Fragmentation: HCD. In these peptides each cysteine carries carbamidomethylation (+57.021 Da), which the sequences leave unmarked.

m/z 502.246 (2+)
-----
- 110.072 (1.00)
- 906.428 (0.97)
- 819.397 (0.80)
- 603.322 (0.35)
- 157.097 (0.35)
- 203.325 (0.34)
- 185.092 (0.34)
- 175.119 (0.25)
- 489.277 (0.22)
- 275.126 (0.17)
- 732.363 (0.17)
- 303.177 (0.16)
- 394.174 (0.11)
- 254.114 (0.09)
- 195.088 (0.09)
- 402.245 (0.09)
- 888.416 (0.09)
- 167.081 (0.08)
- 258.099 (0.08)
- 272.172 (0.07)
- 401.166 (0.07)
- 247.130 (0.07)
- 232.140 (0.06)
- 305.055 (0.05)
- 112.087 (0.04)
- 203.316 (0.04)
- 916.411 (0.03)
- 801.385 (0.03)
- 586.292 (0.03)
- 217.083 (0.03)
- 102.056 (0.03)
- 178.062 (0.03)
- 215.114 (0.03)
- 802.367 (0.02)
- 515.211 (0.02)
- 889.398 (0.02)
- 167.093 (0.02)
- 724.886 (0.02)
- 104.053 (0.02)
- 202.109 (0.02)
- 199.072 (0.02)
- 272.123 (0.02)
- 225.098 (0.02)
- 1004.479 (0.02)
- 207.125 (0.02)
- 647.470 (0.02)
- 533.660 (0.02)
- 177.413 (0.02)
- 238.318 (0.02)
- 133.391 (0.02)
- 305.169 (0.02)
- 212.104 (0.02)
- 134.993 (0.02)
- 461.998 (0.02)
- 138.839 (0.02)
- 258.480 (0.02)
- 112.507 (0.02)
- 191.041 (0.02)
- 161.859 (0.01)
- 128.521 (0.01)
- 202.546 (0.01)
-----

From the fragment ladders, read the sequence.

The neutral mass calculated from the precursor m/z 502.246 and charge 2+ is 1002.477 Da.

Here is the y series, read from the C-terminus and starting from water plus a proton (19.018):
y1 175.119: +156.101 = R
y2 232.140: +57.021 = G
y3 303.177: +71.037 = A
y4 402.245: +99.068 = V
y5 489.277: +87.032 = S
y6 603.322: +114.045 = N
y7 732.363: +129.041 = E
y8 819.397: +87.034 = S
y9 906.428: +87.031 = S
From the final y ion to the whole peptide (MH+): 97.06 = P

Here is the b series, read from the N-terminus and starting from a proton (1.007):
b2 185.092: +184.085 = a gap, perhaps P + S
b3 272.123: +87.031 = S
b4 401.166: +129.043 = E
b5 515.211: +114.045 = N

Peptide matched to the spectrum: PSSENSVAGR, computed mass 1002.473 Da.

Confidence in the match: almost certain
Explained peaks: {"906.428": "y(9)", "819.397": "y(8)", "603.322": "y(6)", "157.097": "a(2)", "185.092": "b(2)", "175.119": "y(1)", "489.277": "y(5)", "732.363": "y(7)", "303.177": "y(3)", "254.114": "b(3)-H2O", "402.245": "y(4)", "888.416": "y(9)-H2O", "167.081": "b(2)-H2O", "401.166": "b(4)", "232.140": "y(2)", "112.087": "imm(R-NH3)", "801.385": "y(8)-H2O", "586.292": "y(6)-NH3", "217.083": "internal SE", "102.056": "imm(E)", "215.114": "y(2)-NH3", "802.367": "y(8)-NH3", "515.211": "b(5)", "889.398": "y(9)-NH3", "199.072": "internal SE-H2O", "272.123": "b(3)"}